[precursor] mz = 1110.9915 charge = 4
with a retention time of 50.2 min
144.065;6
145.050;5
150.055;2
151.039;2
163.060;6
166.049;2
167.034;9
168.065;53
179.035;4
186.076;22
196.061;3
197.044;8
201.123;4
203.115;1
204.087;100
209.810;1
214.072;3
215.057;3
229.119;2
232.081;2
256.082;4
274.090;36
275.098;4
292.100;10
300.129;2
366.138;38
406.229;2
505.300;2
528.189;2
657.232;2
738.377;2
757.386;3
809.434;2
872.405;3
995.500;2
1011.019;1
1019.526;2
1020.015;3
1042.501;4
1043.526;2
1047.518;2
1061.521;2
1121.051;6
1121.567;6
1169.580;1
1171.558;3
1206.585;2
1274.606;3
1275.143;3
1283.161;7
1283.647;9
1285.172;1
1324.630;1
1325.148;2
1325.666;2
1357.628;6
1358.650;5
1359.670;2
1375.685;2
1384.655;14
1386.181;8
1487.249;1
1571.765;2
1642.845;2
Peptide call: DLQGNPIANATISVEGIDHDVTSAK carrying about 1874 Da of N-glycan of unsettled composition, taking the precursor as the M+2 isotope peak (confidence 90%)
Precursor neutral mass: 4439.937 Da
Marked peaks:
144.065;6 HexNAc fragment
145.050;5 ?
150.055;2 ?
151.039;2 ?
163.060;6 ?
166.049;2 ?
167.034;9 ?
168.065;53 HexNAc-2H2O
179.035;4 ?
186.076;22 HexNAc-H2O
196.061;3 ?
197.044;8 ?
201.123;4 a2
203.115;1 ?
204.087;100 HexNAc
209.810;1 ?
214.072;3 ?
215.057;3 ?
229.119;2 b2
232.081;2 ?
256.082;4 ?
274.090;36 ?
275.098;4 ?
292.100;10 ?
300.129;2 int QGN
366.138;38 HexHexNAc
406.229;2 y4
505.300;2 y5
528.189;2 Hex2HexNAc
657.232;2 ?
738.377;2 b7
757.386;3 y7
809.434;2 ?
872.405;3 y8
995.500;2 ?
1011.019;1 y20-NH3++
1019.526;2 y20++
1020.015;3 ?
1042.501;4 y10
1043.526;2 ?
1047.518;2 ?
1061.521;2 ?
1121.051;6 ?
1121.567;6 ?
1169.580;1 ?
1171.558;3 y11
1206.585;2 ?
1274.606;3 ?
1275.143;3 ?
1283.161;7 Y0++
1283.647;9 ?
1285.172;1 ?
1324.630;1 ?
1325.148;2 ?
1325.666;2 ?
1357.628;6 ?
1358.650;5 ?
1359.670;2 ?
1375.685;2 ?
1384.655;14 Y1++
1386.181;8 ?
1487.249;1 ?
1571.765;2 y15
1642.845;2 y16

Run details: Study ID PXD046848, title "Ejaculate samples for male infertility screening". Source species: Homo sapiens. The protease used was trypsin. Tandem mass spectra were obtained on Q Exactive HF.